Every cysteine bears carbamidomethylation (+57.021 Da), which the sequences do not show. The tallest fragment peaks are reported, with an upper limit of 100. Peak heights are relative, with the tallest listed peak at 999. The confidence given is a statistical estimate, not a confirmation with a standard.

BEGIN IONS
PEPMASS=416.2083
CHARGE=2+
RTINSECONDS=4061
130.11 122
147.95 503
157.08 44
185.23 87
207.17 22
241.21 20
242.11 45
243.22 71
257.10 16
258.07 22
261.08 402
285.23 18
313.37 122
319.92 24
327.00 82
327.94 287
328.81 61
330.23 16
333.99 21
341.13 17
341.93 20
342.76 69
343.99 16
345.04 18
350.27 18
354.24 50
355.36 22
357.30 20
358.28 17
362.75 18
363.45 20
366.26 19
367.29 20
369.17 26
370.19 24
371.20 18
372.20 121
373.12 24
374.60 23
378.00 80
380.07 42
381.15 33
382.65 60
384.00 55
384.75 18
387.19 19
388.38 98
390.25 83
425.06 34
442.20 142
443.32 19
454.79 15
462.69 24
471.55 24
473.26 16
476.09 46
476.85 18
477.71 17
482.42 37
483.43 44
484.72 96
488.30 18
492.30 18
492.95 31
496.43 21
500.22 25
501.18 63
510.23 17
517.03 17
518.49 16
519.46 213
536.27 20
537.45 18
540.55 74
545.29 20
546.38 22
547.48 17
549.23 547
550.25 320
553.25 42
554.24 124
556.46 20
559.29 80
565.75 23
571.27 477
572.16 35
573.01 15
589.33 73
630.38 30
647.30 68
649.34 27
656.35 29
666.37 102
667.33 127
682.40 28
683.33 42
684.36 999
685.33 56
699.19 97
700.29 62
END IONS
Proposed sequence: ALQEELE
Estimated confidence: 0.98
Could also be: -
Precursor mass error: -0.1 ppm; Matched intensity: 52%; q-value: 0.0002; Protein: Elongation factor 1-beta (tef5, O74173); Protein positions: 191-197; Taxon: Schizosaccharomyces pombe; Measured neutral mass: 830.402 Da; Stretches of unproven order: A1-L2
Matched peaks:
  147.95 y1
  261.08 y2
  390.25 y3
  519.46 y4
  647.30 y5
  185.23 b2
  313.37 b3
  442.20 b4
  571.27 b5
  684.36 b6
  130.11 y1-H2O
  372.20 y3-H2O
  501.18 y4-H2O
  553.25 b5-H2O
  554.24 b5-NH3
  666.37 b6-H2O
  667.33 b6-NH3
  157.08 a2
  373.12 y3-H2O isotope
  443.32 b4 isotope
  572.16 b5 isotope
  685.33 b6 isotope

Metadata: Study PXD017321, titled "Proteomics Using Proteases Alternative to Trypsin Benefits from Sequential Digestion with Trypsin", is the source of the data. organism=Schizosaccharomyces pombe OY26. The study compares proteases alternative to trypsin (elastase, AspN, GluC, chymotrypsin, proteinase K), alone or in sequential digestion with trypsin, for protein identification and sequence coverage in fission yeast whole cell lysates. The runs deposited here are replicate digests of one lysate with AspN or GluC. Conditions of this sample: strain: oy26; material: whole cell lysate; extract: in-gel digest with GluC. Peptides were generated by digestion with Glu-C. Mass spectrometer LTQ Orbitrap Elite, fragmentation CID. Fragment tolerance: 0.5 m/z.